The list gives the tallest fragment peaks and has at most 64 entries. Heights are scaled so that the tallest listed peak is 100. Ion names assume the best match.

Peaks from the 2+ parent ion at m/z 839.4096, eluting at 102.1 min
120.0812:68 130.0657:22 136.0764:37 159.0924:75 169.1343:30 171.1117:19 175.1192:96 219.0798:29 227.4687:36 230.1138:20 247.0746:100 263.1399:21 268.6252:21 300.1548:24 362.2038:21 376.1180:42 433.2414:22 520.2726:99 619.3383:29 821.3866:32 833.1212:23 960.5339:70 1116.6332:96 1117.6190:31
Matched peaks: 362.2038 = y3 +SQK, 433.2414 = y4 +A, 520.2726 = y5 +S, 619.3383 = y6 +V, 960.5339 = y9 +DLL, 1116.6332 = y11 +GV, 247.0746 = b2 +MD, 376.1180 = b3 +E, 219.0798 = a2, 159.0924 = W immonium
Best candidate: MDEWGVDLLVSASQK, probability 99%
Chemical formula: C73H116N18O25S; Calculated monoisotopic mass: 1676.8080 Da; Precursor mass error: -2.0 ppm; Explained intensity: 55%; Bonds covered: 8 of 14; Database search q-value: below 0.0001; Protein: Aminotransferase, class V (Pden_0729, A1AZZ7); Taxon: Paracoccus denitrificans; Residues whose order the peaks leave open: M1-D2, G5-V6, D7-L9, S13-K15

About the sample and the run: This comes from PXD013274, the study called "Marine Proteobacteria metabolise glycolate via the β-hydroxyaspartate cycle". Sample from Paracoccus denitrificans PD1222. The sample: strain: PD1222; material: cells; time: mid-exponential phase; extract: SDS lysate, tryptic peptides (SP3). Digested with trypsin. Data acquired on Q Exactive.